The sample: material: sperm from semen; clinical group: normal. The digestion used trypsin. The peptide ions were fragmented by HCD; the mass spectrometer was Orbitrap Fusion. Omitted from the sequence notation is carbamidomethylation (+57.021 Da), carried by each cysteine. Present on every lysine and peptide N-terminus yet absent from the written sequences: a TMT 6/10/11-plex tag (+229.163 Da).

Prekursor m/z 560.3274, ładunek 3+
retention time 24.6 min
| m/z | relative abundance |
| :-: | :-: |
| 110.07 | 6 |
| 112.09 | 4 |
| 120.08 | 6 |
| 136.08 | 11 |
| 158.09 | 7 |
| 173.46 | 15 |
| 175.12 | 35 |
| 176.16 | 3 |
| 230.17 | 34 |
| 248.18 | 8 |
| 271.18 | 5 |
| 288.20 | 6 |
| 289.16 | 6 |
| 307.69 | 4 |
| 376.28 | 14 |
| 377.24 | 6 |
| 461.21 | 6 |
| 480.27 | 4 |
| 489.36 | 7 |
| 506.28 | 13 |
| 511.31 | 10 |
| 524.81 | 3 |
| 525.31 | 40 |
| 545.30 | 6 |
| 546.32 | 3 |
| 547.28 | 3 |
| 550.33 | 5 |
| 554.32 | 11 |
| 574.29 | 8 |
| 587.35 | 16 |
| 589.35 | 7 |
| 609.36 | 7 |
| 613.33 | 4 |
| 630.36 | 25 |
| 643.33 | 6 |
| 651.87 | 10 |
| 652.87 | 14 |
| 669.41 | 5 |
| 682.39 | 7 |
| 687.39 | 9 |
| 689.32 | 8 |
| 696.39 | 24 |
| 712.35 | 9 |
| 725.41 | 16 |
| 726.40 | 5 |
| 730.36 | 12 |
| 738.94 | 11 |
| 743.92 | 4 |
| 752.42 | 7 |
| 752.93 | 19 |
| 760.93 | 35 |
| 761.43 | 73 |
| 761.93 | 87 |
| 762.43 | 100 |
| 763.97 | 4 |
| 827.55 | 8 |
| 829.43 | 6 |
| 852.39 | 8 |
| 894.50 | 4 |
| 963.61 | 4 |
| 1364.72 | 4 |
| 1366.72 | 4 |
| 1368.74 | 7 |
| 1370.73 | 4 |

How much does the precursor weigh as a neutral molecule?
1677.960 Da, from (m/z − 1.00728) × 3.

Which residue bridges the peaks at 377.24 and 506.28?
The two peaks differ by 129.04; this matches glutamate (E), residue mass 129.04.

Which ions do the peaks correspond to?
525.31 -> b4 2+, 175.12 -> y1, 230.17 -> whole tag, 630.36 -> y6, 696.39 -> b8 2+, 752.93 -> b9 2+, 587.35 -> y8 2+, 652.87 -> b7 2+, 506.28 -> b2, 554.32 -> prec-H2O 3+, 651.87 -> y9 2+, 687.39 -> b8-H2O 2+, 609.36 -> b6 2+, 158.09 -> y1-NH3, 377.24 -> b1, 120.08 -> Imm-F, 288.20 -> y2, 271.18 -> y2-NH3, 743.92 -> b9-H2O 2+, 112.09 -> Imm-R-NH3, 613.33 -> y6-NH3

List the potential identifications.
FEWKPASSLR
Estimated probability: 99%
Alternative assignments: n/a

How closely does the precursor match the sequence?
The theoretical m/z is 560.3276, which gives an error of -0.3 ppm.